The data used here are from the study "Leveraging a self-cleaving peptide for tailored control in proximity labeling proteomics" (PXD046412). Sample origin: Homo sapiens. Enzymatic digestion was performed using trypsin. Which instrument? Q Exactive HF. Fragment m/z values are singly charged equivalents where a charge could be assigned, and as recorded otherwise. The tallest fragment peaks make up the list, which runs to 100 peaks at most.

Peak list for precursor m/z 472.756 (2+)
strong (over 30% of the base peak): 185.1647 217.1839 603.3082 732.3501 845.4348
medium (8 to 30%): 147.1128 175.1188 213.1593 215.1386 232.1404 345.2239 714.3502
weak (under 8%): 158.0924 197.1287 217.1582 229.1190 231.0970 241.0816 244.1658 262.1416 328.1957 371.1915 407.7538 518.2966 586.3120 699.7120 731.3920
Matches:
1) VLEEELGR	very high
Modified residues: none
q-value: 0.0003
Source protein: Atypical kinase COQ8B, mitochondrial (COQ8B, Q96D53)
Protein positions: 194-201
Observed mass: 943.497 Da
Order not fixed by the main ion series: none
Marked peaks: 158.0924: y1-NH3, 175.1188: y1, 185.1647: a2, 213.1593: b2, 232.1404: y2, 328.1957: y3-NH3, 345.2239: y3, 603.3082: y5, 732.3501: y6, 845.4348: y7